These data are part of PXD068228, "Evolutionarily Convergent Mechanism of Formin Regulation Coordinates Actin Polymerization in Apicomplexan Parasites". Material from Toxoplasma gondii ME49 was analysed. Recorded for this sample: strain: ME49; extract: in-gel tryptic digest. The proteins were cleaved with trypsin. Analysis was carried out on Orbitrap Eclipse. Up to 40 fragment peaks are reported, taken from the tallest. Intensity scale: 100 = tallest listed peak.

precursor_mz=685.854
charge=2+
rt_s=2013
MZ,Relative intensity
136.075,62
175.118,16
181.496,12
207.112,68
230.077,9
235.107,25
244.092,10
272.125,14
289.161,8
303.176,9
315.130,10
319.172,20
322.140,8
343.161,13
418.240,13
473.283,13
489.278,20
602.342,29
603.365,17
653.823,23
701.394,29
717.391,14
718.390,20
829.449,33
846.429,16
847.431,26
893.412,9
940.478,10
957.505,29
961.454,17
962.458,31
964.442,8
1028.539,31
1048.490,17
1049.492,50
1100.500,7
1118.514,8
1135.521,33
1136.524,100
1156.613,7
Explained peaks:
y1 +R 175.118
y2 +N 289.161
y4 +AI 473.283
y6 +VE 701.394
y7 +Q 829.449
y8 +Q 957.505
y9 +A 1028.539
y11 +GA 1156.613
b3 +VDG 272.125
b4 +A 343.161
y8-17 940.478
internal DGA 244.092
internal DGAA 315.130
Rank 1: VDGAAQQVEAINR, 99%
Molecular formula: C56H95N19O21; Monoisotopic mass: 1369.6950 Da; Intensity explained: 25%; Cleavages seen: 9 of 12; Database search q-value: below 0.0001; From protein: N-acetyltransferase B complex (NatB) non catalytic subunit (TGME49_203750, S8F914); Protein positions: 841-853; Order taken from the database: V1-D2, V8-E9, A10-I11
Likely also present: AYSSDEDLAVGSR (2+, m/z 685.32): b2 235.107, y3 319.172, b3 322.140, y4 418.240, y5 489.278, y7 717.391, y8 846.429, y9 961.454, y10 1048.490, y11 1135.521